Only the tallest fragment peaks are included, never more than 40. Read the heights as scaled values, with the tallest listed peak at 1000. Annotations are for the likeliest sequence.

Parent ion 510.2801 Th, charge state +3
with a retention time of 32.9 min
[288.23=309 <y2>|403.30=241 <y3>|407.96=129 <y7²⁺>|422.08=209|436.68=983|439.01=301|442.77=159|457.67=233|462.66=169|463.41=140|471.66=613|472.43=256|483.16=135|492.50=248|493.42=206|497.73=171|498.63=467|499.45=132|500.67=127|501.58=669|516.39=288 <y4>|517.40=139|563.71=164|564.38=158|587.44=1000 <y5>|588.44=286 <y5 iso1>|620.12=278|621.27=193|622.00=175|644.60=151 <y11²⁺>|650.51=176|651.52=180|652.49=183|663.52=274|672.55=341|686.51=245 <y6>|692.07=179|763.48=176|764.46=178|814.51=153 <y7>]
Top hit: LKQESQ[Deamidated]QVALDLR (0.70); alternatively LKQESQQ[Deamidated]VALDLR (0.25); alternatively LKQ[Deamidated]ESQQVALDLR (0.05)
The site of the modification is ambiguous.

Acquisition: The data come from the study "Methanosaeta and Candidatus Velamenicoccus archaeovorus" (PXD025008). Proteins were proteolysed with trypsin. Spectra were acquired by CID fragmentation; the instrument was LTQ Orbitrap Velos. Fragments were measured at unit resolution, so match them within 0.5 m/z.